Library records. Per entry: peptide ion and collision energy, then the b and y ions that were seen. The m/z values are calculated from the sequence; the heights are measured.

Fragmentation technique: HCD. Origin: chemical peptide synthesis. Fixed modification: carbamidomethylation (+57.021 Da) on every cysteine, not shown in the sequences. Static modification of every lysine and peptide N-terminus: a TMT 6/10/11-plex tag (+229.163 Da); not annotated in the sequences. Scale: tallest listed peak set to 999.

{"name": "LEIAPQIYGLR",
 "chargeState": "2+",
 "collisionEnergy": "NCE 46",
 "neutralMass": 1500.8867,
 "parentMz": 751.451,
 "ions": [[175.119, 450, "y1"], [288.203, 40, "y2"], [343.254, 360, "b1"], [345.224, 80, "y3"], [472.297, 999, "b2"], [508.288, 90, "y4"], [585.381, 470, "b3"], [621.372, 50, "y5"], [656.418, 659, "b4"], [749.430, 20, "y6"], [753.471, 20, "b5"], [846.483, 110, "y7"], [881.529, 130, "b6"], [917.520, 70, "y8"], [994.613, 10, "b7"], [1030.604, 70, "y9"], [1159.647, 40, "y10"]]}

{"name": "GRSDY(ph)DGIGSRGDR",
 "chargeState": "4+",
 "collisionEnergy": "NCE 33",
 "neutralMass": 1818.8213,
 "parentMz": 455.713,
 "ions": [[175.119, 320, "y1"], [222.150, 180, "b2^2+"], [265.666, 70, "b3^2+"], [287.192, 100, "b1"], [295.654, 80, "y5^2+"], [323.180, 539, "b4^2+"], [324.165, 300, "y6^2+"], [347.167, 130, "y3"], [380.707, 100, "y7^2+"], [409.217, 999, "y8^2+"], [444.694, 100, "b5^2+"], [466.731, 280, "y9^2+"], [491.894, 40, "b11^3+"], [502.208, 609, "b6^2+"], [530.719, 739, "b7^2+"], [549.244, 490, "b13^3+"], [587.261, 150, "b8^2+"], [588.246, 360, "y10^2+"], [615.771, 110, "b9^2+"], [645.759, 100, "y11^2+"], [689.275, 60, "y12^2+"]]}

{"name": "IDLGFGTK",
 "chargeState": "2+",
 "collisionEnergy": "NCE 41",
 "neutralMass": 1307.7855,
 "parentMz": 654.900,
 "ions": [[343.254, 370, "b1"], [376.276, 320, "y1"], [458.281, 999, "b2"], [477.323, 130, "y2"], [534.345, 300, "y3"], [571.365, 370, "b3"], [628.387, 240, "b4"], [681.413, 160, "y4"], [738.435, 460, "y5"], [775.455, 120, "b5"], [832.477, 100, "b6"], [851.519, 330, "y6"], [933.524, 60, "b7"], [966.546, 290, "y7"]]}

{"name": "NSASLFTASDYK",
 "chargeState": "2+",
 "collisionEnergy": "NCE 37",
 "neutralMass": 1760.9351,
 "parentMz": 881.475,
 "ions": [[344.213, 330, "b1"], [376.276, 480, "y1"], [431.245, 360, "b2"], [502.282, 350, "b3"], [539.339, 999, "y2"], [589.314, 619, "b4"], [654.366, 150, "y3"], [702.398, 490, "b5"], [741.398, 230, "y4"], [812.435, 230, "y5"], [849.467, 410, "b6"], [913.483, 270, "y6"], [950.514, 190, "b7"], [1021.552, 100, "b8"], [1060.551, 270, "y7"], [1108.584, 50, "b9"], [1173.635, 120, "y8"], [1223.611, 330, "b10"], [1260.667, 140, "y9"], [1331.704, 60, "y10"], [1386.674, 30, "b11"], [1418.736, 70, "y11"]]}